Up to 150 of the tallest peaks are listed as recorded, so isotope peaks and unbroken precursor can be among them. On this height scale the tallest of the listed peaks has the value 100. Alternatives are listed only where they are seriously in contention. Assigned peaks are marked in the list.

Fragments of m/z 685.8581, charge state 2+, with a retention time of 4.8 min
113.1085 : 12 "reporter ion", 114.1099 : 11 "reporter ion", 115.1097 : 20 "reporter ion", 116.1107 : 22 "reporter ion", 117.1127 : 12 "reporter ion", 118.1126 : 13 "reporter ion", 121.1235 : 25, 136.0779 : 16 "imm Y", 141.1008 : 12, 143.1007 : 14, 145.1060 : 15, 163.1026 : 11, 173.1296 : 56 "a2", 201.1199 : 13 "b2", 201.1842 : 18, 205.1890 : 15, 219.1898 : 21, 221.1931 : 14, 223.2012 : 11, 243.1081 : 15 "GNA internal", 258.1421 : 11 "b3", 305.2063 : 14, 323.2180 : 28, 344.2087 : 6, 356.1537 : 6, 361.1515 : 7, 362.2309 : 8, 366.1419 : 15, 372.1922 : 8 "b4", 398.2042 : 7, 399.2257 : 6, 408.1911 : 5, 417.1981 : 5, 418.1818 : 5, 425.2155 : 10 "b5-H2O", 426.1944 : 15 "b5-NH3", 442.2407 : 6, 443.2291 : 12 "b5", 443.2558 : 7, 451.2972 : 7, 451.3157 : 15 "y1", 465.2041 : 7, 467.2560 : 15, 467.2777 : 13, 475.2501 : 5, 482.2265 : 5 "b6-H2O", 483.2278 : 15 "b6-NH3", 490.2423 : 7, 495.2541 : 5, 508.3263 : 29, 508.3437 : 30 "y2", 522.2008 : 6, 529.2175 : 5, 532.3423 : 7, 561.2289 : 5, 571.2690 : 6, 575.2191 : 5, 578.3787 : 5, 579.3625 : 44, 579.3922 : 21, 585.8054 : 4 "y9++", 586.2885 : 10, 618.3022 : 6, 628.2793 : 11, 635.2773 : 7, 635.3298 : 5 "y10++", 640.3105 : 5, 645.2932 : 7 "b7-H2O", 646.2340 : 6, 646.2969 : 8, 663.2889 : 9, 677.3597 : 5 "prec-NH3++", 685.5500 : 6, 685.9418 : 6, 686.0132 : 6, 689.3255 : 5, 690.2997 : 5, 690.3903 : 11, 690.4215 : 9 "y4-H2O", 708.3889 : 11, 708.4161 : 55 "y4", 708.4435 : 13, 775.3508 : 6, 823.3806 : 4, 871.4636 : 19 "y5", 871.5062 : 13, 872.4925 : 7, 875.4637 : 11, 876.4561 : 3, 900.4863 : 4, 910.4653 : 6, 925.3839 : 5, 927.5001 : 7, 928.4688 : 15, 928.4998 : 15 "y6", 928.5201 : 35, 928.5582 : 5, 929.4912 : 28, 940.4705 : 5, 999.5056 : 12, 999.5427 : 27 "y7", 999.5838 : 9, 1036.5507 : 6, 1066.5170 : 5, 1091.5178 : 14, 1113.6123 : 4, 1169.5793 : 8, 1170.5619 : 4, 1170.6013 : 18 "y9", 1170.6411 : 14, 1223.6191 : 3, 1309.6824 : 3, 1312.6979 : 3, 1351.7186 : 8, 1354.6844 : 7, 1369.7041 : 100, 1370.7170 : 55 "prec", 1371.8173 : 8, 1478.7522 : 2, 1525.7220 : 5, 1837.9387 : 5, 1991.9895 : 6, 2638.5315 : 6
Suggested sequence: TVGNAGYEAGK(itraq8)
Reliability: 99%
Mods: an iTRAQ 8-plex tag on K11
Chemical formula: C52[13C]7H95N16[15N]O20
Theoretical neutral mass: 1369.7144 Da
Precursor mass error: -9.3 ppm
Protein match: Uncharacterized protein (DS421_19g665770, A0A6B9VBK0)
Protein's organism: Arachis hypogaea
Order taken from the database: E8-A9

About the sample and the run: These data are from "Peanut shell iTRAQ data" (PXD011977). Source species: Arachis hypogaea. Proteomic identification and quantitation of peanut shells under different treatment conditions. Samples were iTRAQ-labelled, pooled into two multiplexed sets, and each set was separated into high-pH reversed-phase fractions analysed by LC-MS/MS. Sample conditions: run type: fraction series; material: shell; extract: high-pH reversed-phase peptide fraction; itraq channels: mixed treatment conditions. Proteolytic enzyme: trypsin. Measurements were performed with TripleTOF 5600 as the instrument.